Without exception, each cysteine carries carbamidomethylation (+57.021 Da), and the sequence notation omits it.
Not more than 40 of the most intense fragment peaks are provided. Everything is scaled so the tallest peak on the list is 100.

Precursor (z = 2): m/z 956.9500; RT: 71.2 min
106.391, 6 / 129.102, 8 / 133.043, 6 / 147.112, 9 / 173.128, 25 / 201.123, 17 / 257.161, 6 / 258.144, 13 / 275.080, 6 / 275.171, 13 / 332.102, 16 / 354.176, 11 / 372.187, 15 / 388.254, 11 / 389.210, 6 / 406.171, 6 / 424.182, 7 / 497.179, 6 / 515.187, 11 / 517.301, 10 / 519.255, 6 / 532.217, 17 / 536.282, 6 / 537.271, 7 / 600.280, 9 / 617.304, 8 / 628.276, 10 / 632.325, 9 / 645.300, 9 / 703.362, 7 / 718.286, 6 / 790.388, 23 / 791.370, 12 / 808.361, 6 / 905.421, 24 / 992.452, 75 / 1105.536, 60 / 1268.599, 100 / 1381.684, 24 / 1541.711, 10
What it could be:
* SLGNCIYLSDSADEIQK [secure, 99%]
Matched intensity: 88%
Precursor neutral mass: 1911.885 Da
Order taken from the database: S1-L2
Assignments:
106.391, 6 none / 129.102, 8 y1-H2O / 133.043, 6 immonium C(cam) / 147.112, 9 y1 / 173.128, 25 a2 / 201.123, 17 b2 / 257.161, 6 y2-H2O / 258.144, 13 b3 / 275.080, 6 internal NC / 275.171, 13 y2 / 332.102, 16 internal GNC / 354.176, 11 b4-H2O / 372.187, 15 b4 / 388.254, 11 y3 / 389.210, 6 none / 406.171, 6 none / 424.182, 7 none / 497.179, 6 none / 515.187, 11 b5-NH3 / 517.301, 10 y4 / 519.255, 6 none / 532.217, 17 b5 / 536.282, 6 none / 537.271, 7 none / 600.280, 9 none / 617.304, 8 a6 / 628.276, 10 b6-NH3 / 632.325, 9 y5 / 645.300, 9 b6 / 703.362, 7 y6 / 718.286, 6 none / 790.388, 23 y7 / 791.370, 12 none / 808.361, 6 b7 / 905.421, 24 y8 / 992.452, 75 y9 / 1105.536, 60 y10 / 1268.599, 100 y11 / 1381.684, 24 y12 / 1541.711, 10 y13

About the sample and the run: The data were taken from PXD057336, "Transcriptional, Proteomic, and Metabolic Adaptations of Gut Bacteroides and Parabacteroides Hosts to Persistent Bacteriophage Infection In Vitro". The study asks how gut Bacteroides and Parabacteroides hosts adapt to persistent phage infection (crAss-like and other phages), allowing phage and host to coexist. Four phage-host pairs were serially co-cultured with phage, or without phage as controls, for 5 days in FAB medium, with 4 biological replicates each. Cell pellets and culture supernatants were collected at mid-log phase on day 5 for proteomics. Proteolysis was carried out with trypsin. The instrument was Orbitrap Exploris 480, and the fragmentation method was HCD.